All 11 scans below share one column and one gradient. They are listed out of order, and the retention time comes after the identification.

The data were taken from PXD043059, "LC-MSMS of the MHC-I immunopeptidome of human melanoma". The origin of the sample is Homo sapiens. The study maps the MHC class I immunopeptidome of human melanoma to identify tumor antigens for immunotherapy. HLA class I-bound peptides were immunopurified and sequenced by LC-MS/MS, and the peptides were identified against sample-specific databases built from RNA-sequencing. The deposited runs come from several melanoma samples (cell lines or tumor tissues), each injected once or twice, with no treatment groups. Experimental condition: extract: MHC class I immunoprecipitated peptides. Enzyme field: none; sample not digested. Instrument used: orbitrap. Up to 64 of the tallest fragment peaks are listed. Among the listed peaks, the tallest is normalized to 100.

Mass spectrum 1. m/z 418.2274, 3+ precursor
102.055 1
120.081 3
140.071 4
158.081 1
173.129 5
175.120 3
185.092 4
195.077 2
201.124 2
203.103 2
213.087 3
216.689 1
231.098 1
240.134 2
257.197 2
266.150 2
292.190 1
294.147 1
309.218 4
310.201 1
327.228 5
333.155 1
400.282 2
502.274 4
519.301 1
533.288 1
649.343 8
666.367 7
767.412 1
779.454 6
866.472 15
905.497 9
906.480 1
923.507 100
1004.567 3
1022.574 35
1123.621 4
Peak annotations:
mz,ion
175.12,y1+ +R
519.30,y4+ +SRT
666.37,y5+ +F
779.45,y6+ +I
923.51,y8+ +GS
1022.57,y9+ +V
1123.62,y10+ +T
231.10,b2+ +ET
502.27,y4-NH3+
649.34,y5-NH3+
905.50,y8-H2O+
906.48,y8-NH3+
1004.57,y9-H2O+
213.09,b2-H2O+
102.06,a1+
203.10,a2+
173.13,internal TV-CO
201.12,internal TV
120.08,imm. F
Proposed peptide: ETVGSIFSRTR
Probability correct: 0.99
Elution time: 51.5 minutes

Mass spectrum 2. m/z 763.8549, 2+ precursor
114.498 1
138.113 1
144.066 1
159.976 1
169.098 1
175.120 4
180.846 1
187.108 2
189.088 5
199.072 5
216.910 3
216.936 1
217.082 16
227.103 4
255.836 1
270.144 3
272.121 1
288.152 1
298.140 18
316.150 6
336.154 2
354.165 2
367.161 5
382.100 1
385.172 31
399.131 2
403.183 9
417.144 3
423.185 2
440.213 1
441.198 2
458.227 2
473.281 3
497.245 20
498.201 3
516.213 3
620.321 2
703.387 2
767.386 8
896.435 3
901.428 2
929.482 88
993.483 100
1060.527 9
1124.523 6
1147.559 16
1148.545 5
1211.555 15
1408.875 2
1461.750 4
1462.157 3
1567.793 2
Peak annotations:
mz,ion
175.12,y1+ +R
473.28,y4+ +ANL
620.32,y5+ +M(+15.99)
767.39,y6+ +F
896.44,y7+ +E
993.48,y8+ +P
497.25,y8++
1124.52,y9+ +M
1211.56,y10+ +S
217.08,b2+ +DT
316.15,b3+ +V
403.18,b4+ +S
703.39,y6-CH4SO+
929.48,y8-CH4SO+
1060.53,y9-CH4SO+
1147.56,y10-CH4SO+
199.07,b2-H2O+
298.14,b3-H2O+
385.17,b4-H2O+
516.21,b5-H2O+
189.09,a2+
169.10,internal VS-H2O
187.11,internal VS
227.10,internal PE
Proposed peptide: DTVSMPEFM(+15.99)ANLR
Probability correct: 0.99
Elution time: 73.7 minutes

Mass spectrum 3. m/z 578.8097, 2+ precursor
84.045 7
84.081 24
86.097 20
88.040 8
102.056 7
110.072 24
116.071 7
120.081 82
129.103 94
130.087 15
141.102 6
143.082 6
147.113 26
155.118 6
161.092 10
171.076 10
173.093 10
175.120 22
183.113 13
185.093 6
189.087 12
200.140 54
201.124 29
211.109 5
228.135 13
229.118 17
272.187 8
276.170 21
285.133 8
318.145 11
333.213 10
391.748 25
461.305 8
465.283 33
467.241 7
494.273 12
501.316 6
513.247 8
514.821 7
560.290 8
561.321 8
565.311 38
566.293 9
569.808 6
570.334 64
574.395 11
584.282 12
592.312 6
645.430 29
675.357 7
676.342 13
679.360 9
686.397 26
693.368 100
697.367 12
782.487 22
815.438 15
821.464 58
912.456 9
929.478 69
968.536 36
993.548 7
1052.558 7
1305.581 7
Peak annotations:
mz,ion
175.12,y1+ +R
501.32,y4+ +VQV
686.40,y6+ +GQ
815.44,y7+ +E
929.48,y8+ +N
228.14,b2+ +NI
912.46,y8-NH3+
211.11,b2-NH3+
200.14,a2+
569.81,precursor-H2O++
84.05,imm. E-H2O
86.10,imm. L/I
102.06,imm. E
Proposed peptide: NINEGQVQVR
Probability correct: 0.99
Likely interfering peptide: EVFHAIKSVK, charge 2, m/z 579.34; its peaks: y1+ 147.11, b2+ 229.12, y3+ 333.21, b4+ 513.25, y5+ 574.40, b5+ 584.28, y6+ 645.43, b6+ 697.37, y7+ 782.49
Elution time: 36.6 minutes

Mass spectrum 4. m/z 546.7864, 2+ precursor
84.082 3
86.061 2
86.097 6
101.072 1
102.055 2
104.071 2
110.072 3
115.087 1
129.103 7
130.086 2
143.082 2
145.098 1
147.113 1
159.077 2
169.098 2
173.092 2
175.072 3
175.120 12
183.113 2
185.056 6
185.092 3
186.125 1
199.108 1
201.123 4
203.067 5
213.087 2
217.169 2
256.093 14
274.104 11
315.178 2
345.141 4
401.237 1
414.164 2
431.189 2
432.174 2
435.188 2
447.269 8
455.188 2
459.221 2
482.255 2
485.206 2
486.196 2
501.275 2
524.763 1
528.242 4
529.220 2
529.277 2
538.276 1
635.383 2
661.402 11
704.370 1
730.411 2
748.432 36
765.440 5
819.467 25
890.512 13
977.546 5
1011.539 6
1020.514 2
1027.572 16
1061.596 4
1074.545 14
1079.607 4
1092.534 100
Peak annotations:
mz,ion
175.12,y1+ +R
447.27,y4+ +GSK
661.40,y6+ +LT
748.43,y7+ +S
819.47,y8+ +A
890.51,y9+ +A
977.55,y10+ +S
203.07,b2+ +DS
274.10,b3+ +A
345.14,b4+ +A
432.17,b5+ +S
401.24,y8-H2O++
185.06,b2-H2O+
256.09,b3-H2O+
414.16,b5-H2O+
175.07,a2+
538.28,precursor-NH3++
115.09,internal AA-CO
143.08,internal AA
159.08,internal SA
183.11,internal SL-H2O
201.12,internal SL
84.08,imm. K-NH3
86.10,imm. L/I
Proposed peptide: DSAASLTGSKR
Probability correct: 0.99
Elution time: 21.8 minutes

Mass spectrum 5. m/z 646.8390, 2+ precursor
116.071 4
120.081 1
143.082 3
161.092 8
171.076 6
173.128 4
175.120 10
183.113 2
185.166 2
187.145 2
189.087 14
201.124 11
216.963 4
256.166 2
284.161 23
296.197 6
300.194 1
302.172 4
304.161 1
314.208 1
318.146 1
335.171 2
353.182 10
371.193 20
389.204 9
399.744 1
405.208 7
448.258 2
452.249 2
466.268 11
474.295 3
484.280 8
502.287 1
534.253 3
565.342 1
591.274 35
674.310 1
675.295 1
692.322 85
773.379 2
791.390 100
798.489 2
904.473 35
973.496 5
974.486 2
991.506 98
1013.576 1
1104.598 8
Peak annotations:
mz,ion
175.12,y1+ +R
304.16,y2+ +E
405.21,y3+ +T
534.25,y4+ +E
591.27,y5+ +G
692.32,y6+ +T
791.39,y7+ +V
904.47,y8+ +L
991.51,y9+ +S
1104.60,y10+ +I
189.09,b2+ +ST
302.17,b3+ +I
389.20,b4+ +S
502.29,b5+ +L
674.31,y6-H2O+
675.30,y6-NH3+
773.38,y7-H2O+
973.50,y9-H2O+
974.49,y9-NH3+
171.08,b2-H2O+
284.16,b3-H2O+
371.19,b4-H2O+
484.28,b5-H2O+
161.09,a2+
474.30,a5+
173.13,internal IS-CO
183.11,internal IS-H2O
201.12,internal IS
296.20,internal ISL-H2O
300.19,internal SLV
314.21,internal ISL
Proposed peptide: STISLVTGETER
Probability correct: 0.99
Elution time: 55.4 minutes

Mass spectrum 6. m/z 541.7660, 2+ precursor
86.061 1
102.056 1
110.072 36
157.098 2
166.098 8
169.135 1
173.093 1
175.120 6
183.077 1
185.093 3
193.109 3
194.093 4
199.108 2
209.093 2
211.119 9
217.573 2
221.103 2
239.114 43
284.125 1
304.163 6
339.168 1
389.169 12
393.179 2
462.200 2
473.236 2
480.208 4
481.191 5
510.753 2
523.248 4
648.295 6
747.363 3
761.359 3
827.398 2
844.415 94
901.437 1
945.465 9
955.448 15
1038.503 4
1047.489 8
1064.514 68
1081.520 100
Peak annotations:
mz,ion
175.12,y1+ +R
304.16,y2+ +E
648.30,y5+ +SQE
747.36,y6+ +V
844.42,y7+ +P
945.47,y8+ +T
473.24,y8++
239.11,b2+ +HT
827.40,y7-NH3+
221.10,b2-H2O+
761.36,b7-H2O+
211.12,a2+
199.11,internal TP
102.06,imm. E
110.07,imm. H
Proposed peptide: HTPVSQEER
Probability correct: 0.99
Elution time: 15.2 minutes

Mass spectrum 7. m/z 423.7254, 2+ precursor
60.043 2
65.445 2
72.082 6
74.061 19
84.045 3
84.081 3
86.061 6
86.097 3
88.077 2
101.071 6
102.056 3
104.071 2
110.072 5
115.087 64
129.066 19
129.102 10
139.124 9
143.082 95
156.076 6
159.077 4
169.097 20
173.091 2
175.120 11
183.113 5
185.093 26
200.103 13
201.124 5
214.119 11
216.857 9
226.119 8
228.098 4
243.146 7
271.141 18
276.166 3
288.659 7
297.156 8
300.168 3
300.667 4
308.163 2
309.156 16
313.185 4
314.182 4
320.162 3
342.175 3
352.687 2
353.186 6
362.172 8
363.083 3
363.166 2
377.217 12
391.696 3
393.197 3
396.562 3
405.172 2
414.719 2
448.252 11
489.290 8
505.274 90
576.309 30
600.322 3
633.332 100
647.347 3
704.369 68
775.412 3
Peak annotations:
mz,ion
175.12,y1+ +R
276.17,y2+ +T
377.22,y3+ +T
448.25,y4+ +A
505.27,y5+ +G
576.31,y6+ +A
288.66,y6++
633.33,y7+ +G
704.37,y8+ +A
352.69,y8++
775.41,y9+ +A
143.08,b2+ +AA
214.12,b3+ +A
271.14,b4+ +G
342.18,b5+ +A
308.16,y7-H2O++
115.09,a2+
243.15,a4+
314.18,a5+
414.72,precursor-H2O++
101.07,internal AG-CO
129.07,internal AG
173.09,internal AT
200.10,internal AAG
74.06,imm. T
Proposed peptide: AAAGAGATTR
Probability correct: 0.99
Elution time: 12.9 minutes

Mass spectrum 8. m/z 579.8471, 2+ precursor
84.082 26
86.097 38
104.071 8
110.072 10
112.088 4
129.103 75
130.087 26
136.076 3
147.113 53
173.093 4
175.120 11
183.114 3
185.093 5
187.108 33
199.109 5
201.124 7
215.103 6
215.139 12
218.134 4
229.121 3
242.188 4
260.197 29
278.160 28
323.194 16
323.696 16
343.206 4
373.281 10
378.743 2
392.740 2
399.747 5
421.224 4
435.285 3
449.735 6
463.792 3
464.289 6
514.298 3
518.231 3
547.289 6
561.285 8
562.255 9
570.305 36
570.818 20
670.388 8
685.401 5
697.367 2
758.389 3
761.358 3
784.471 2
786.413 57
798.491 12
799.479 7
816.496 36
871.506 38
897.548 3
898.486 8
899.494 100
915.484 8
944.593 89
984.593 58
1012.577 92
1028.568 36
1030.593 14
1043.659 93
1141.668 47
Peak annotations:
mz,ion
147.11,y1+ +K
260.20,y2+ +L
373.28,y3+ +I
816.50,y7+
944.59,y8+ +K
1043.66,y9+ +V
215.10,b2+ +DV
786.41,b7+
899.49,b8+ +I
1012.58,b9+ +L
129.10,y1-H2O+
130.09,y1-NH3+
242.19,y2-H2O+
798.49,y7-H2O+
399.75,y7-H2O++
463.79,y8-H2O++
464.29,y8-NH3++
187.11,a2+
871.51,a8+
84.08,imm. K-NH3
86.10,imm. L/I
112.09,imm. R-NH3
Proposed peptide: DVKGRTEILK
Probability correct: 0.99
Elution time: 29.9 minutes

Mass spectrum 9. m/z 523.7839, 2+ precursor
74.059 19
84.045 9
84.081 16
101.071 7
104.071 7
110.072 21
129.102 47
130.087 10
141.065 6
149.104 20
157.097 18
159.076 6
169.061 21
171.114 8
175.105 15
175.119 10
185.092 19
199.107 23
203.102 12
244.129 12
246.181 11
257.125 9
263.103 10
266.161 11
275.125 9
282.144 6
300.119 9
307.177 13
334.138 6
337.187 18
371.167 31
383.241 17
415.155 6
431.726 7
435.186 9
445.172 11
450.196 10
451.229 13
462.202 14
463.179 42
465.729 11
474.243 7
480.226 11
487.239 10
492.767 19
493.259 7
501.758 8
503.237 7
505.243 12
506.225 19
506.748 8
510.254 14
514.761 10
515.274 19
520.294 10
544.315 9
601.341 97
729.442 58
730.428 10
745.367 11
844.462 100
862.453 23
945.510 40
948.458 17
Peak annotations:
mz,ion
175.12,y1+ +R
544.32,y4+ +QQL
601.34,y5+ +G
729.44,y6+ +K
844.46,y7+ +D
945.51,y8+ +T
203.10,b2+ +TT
185.09,b2-H2O+
300.12,b3-H2O+
74.06,a1+
175.11,a2+
515.27,precursor-NH3++
84.05,imm. Q-NH3
84.08,imm. K-NH3
101.07,imm. Q
Proposed peptide: TTDKGQQLR
Probability correct: 0.99
Elution time: 13.9 minutes

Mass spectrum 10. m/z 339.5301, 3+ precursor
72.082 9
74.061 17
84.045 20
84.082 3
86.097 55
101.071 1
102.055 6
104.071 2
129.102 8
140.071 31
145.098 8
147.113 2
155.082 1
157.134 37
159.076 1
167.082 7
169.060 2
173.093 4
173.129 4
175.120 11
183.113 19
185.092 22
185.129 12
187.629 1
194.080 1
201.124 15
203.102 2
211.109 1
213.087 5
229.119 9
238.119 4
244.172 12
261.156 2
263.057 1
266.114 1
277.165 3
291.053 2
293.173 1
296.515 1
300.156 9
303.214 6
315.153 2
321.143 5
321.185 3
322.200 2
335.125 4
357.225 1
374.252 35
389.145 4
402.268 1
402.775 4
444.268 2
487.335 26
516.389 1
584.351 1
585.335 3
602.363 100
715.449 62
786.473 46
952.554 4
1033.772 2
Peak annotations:
mz,ion
147.11,y1+ +K
74.06,y1++
303.21,y2+ +R
374.25,y3+ +A
187.63,y3++
487.34,y4+ +I
244.17,y4++
602.36,y5+ +D
715.45,y6+ +L
786.47,y7+ +A
444.27,y8++ +T
296.52,y8+++
129.10,y1-H2O+
357.23,y3-NH3+
584.35,y5-H2O+
585.34,y5-NH3+
293.17,y5-NH3++
213.09,b2-H2O+
102.06,a1+
203.10,a2+
145.10,internal TA-CO
155.08,internal TA-H2O
157.13,internal AL-CO
173.09,internal TA
185.13,internal AL
201.12,internal LD-CO
229.12,internal LD
300.16,internal ALD
84.05,imm. E-H2O
84.08,imm. K-NH3
86.10,imm. L/I
Proposed peptide: ETALDIARK
Probability correct: 0.99
Elution time: 39.9 minutes

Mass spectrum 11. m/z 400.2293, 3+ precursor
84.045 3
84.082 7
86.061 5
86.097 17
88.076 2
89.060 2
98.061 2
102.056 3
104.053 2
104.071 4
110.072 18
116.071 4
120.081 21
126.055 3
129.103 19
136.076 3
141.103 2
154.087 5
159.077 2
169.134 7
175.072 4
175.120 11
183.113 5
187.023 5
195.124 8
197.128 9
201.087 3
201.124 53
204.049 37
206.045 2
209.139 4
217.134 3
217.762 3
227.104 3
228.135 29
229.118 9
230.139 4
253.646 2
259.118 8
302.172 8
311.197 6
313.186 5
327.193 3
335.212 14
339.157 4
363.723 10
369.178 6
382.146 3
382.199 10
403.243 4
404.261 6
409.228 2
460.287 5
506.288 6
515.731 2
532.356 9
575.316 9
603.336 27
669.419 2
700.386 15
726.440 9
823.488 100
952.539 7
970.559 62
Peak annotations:
mz,ion
175.12,y1+ +R
404.26,y3+ +KT
532.36,y4+ +K
669.42,y5+ +H
335.21,y5++
726.44,y6+ +G
363.72,y6++
823.49,y7+ +P
970.56,y8+ +F
229.12,b2+ +DL
403.24,y7-H2O++
952.54,y8-H2O+
201.12,a2+
84.08,imm. K-NH3
86.10,imm. L/I
110.07,imm. H
120.08,imm. F
Proposed peptide: DLFPGHKKTR
Probability correct: 0.99
Elution time: 24.8 minutes